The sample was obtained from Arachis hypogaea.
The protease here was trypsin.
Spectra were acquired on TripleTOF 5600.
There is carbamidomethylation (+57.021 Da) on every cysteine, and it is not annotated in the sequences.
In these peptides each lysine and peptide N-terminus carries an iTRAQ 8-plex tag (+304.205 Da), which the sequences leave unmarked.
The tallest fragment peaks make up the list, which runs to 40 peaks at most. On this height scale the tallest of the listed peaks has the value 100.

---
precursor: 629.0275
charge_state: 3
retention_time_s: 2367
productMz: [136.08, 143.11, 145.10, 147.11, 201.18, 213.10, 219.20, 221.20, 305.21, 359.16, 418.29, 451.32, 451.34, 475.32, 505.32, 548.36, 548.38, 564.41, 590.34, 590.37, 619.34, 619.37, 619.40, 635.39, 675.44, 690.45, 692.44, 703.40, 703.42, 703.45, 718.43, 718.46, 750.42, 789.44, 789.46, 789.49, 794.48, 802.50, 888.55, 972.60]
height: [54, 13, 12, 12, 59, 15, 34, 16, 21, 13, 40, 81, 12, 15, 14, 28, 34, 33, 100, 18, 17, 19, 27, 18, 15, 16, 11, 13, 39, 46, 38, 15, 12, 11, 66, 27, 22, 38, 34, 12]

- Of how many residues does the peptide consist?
  Residue count: 12.

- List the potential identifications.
  - LGDIVLGYDSPK, 0.99

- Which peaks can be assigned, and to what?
  451.32 [y1]; 548.38 [y2]; 635.39 [y3]; 750.42 [y4]; 418.29 [b1]; 475.32 [b2]; 590.34 [b3]; 703.42 [b4]; 802.50 [b5]; 972.60 [b7]; 136.08 [imm. Y]

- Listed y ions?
  y1, y2, y3 and y4.